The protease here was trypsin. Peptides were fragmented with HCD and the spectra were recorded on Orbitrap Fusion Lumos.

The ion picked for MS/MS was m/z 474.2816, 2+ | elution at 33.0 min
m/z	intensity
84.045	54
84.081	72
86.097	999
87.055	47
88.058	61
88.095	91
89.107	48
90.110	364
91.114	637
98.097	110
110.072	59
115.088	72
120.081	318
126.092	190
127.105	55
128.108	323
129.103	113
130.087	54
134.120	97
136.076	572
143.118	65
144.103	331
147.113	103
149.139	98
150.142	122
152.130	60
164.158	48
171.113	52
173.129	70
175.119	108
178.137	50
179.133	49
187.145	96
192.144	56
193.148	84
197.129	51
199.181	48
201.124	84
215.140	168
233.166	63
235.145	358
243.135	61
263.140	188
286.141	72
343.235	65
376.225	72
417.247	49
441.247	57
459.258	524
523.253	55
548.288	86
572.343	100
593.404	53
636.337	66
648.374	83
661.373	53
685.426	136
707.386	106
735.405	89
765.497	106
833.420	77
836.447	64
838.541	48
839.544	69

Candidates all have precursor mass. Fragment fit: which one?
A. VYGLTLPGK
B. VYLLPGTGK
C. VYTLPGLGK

B
Looking at matched b and y ions, we get 3 for A, 6 for B and 3 for C.

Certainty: strong
Matched peaks: [(84.081, "immonium K-NH3"), (86.097, "immonium L/I"), (129.103, "y1-H2O"), (130.087, "y1-NH3"), (136.076, "immonium Y"), (147.113, "y1"), (235.145, "a2"), (263.140, "b2"), (376.225, "b3"), (441.247, "y5-H2O"), (459.258, "y5"), (572.343, "y6"), (685.426, "y7")]